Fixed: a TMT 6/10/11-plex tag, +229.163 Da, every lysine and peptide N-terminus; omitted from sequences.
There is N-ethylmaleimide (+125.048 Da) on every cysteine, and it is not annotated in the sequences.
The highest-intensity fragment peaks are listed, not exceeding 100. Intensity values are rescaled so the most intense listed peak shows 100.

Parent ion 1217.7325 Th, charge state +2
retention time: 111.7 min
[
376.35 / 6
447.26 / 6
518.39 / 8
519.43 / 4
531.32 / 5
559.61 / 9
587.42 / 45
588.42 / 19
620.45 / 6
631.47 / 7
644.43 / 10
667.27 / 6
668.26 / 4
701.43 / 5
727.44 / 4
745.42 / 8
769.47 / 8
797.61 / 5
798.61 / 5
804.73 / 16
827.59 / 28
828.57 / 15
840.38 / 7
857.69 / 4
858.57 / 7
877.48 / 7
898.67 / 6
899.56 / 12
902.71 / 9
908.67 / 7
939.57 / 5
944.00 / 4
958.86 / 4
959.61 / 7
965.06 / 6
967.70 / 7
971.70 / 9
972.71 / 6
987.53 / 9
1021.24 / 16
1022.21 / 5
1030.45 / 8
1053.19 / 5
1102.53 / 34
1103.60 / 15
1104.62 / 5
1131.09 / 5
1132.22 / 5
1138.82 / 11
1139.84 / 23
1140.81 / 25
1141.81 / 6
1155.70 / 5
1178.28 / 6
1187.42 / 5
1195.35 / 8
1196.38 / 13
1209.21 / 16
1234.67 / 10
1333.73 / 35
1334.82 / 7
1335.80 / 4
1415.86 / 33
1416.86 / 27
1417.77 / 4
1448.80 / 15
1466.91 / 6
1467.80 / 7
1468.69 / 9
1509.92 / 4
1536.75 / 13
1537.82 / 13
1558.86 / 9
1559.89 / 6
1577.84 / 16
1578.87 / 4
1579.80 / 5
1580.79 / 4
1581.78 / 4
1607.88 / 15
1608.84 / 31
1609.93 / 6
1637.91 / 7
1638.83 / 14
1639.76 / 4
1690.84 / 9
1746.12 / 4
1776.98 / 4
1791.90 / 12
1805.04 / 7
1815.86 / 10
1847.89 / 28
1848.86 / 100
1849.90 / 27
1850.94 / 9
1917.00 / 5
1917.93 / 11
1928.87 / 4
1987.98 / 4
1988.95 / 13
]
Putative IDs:
* KPIGLCCIAPVLAAK (almost certain)
Modified residues: only the fixed ones | Chemical formula: C104[13C]12H195N22[15N]3O26S2 | Calculated mass: 2433.4460 Da | Matched intensity: 27% | Bond coverage: 10 of 14 | Protein match: Glutamine amidotransferase-like class 1 domain-containing protein 3, mitochondrial (Gatd3, Q9D172) | Species: Mus musculus | Residues whose order the peaks leave open: P2-I3, G4-L5, C7-I8, P10-V11
Peaks accounted for: y(1) 376.35, y(2) 447.26, y(3) 518.39, y(4) 631.47, y(6) 827.59, y(7) 898.67, y(9)^2+ 620.45, y(10) 1467.80, y(12) 1637.91, y(14) 1847.89, b(1) 587.42, b(3) 797.61, b(5) 967.70, b(8) 1536.75, b(9) 1607.88, b(9)^2+ 804.73, b(11)^2+ 902.71, b(12) 1917.00, b(13) 1987.98, a(1) 559.61, a(3) 769.47, a(5) 939.57, y(3) isotope 519.43, b(1) isotope 588.42, y(6) isotope 828.57, b(8) isotope 1537.82

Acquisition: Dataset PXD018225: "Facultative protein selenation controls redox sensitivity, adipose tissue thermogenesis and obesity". The specimen is from Mus musculus. Protease: trypsin. Instrument: LTQ Orbitrap Velos, CID. Fragment m/z values are accurate only to about 0.5.